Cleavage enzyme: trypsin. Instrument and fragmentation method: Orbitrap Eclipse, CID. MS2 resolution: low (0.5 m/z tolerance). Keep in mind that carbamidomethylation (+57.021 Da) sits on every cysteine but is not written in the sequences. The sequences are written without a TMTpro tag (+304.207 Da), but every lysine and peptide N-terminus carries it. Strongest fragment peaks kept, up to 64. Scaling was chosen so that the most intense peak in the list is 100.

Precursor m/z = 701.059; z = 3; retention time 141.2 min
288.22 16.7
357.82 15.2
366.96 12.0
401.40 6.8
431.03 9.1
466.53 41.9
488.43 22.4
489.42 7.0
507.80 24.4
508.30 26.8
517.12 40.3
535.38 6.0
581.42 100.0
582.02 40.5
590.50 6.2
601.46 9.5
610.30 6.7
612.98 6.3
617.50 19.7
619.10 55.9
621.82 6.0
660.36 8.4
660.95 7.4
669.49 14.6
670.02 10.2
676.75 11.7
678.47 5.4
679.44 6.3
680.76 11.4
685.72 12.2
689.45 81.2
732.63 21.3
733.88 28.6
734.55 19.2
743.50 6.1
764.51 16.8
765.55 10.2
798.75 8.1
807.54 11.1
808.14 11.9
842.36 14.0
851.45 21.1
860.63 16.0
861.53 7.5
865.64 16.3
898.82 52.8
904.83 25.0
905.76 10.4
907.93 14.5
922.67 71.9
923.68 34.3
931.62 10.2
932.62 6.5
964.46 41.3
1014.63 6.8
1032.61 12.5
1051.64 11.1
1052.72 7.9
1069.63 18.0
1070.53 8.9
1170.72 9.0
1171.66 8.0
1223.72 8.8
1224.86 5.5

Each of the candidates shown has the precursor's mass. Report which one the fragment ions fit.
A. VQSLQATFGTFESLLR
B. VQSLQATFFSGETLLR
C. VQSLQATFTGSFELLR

A
The counts of b and y ions that match are 17 for A, 13 for B and 14 for C.

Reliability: secure, 99%
Fragment annotation: 581.42 b8-H2O++ | 922.67 y8 | 619.10 b9++ | 898.82 b14-H2O++ | 466.53 b6++ | 964.46 b15++ | 517.12 b7++ | 923.68 y8 M+1 | 488.43 y4 | 732.63 b4 | 617.50 y5 | 1069.63 y9 | 764.51 y6 | 288.22 y2 | 865.64 y7 | 860.63 b5 | 669.49 b10++ | 907.93 b14++ | 1032.61 b7 | 685.72 y12++ | 807.54 b12++ | 931.62 b6 | 765.55 y6 M+1 | 601.46 b3-H2O | 1170.72 y10 | 1070.53 y9 M+1 | 798.75 b12-H2O++ | 1171.66 y10 M+1 | 861.53 b5 M+1 | 489.42 y4 M+1 | 1014.63 b7-H2O | 401.40 y3 | 932.62 b6 M+1 | 590.50 b8++ | 621.82 y11++ | 535.38 y9++